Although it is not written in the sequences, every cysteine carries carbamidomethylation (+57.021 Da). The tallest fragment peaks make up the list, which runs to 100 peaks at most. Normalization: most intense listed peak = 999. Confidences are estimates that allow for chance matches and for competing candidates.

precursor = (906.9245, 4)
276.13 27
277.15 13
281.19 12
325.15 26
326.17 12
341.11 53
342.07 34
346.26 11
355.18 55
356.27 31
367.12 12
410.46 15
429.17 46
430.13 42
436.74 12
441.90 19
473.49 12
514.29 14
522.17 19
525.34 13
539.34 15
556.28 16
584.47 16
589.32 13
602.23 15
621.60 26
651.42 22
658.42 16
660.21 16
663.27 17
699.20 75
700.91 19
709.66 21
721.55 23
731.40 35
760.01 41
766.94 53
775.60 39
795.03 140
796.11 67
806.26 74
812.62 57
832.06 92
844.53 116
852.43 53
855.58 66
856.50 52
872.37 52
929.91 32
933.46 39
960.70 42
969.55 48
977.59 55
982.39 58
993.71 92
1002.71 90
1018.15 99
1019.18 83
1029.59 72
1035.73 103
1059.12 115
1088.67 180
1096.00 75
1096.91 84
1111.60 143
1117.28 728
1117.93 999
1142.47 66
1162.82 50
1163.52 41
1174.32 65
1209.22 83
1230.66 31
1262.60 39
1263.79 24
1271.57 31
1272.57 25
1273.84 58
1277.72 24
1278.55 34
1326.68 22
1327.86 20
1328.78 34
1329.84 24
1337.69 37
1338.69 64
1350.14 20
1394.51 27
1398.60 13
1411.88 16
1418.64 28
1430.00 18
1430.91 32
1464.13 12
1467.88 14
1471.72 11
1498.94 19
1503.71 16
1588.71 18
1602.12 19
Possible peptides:
- FQSSAVM[Oxidation]ALQEACEAYLVGLFEDTNLCAIHAK with a sodium ion in place of a proton (+21.982 Da); the site is not settled 90%
Observed mass: 3623.669 Da
Peak labels: b2 = 276.13, y3 = 355.18, y14++ = 795.03, y7 = 812.62, y15++ = 844.53, b9-H2O = 933.46, b17++ = 969.55, y26+++ = 1002.71, y18++ = 1018.15, y27+++ = 1035.73, y28+++ = 1059.12, y29+++ = 1088.67, y30-H2O+++ or y30-NH3+++ = 1111.60, y30+++ = 1117.28, y10 = 1142.47, y20++ = 1162.82, b11 = 1230.66, y11 = 1271.57, y11 13C = 1272.57, y22++ = 1273.84, y23++ = 1337.69, b24++ = 1350.14, y12 = 1418.64

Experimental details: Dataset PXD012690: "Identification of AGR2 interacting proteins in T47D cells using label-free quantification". The material is from Homo sapiens. The sample: strain: T47D; material: cell lysate pull-down eluate; medium: DMEM high glucose with 10% fetal bovine serum. Protein cleavage by trypsin. Instrument = LTQ Orbitrap Velos. Fragment masses are of low resolution, good to about 0.5 m/z.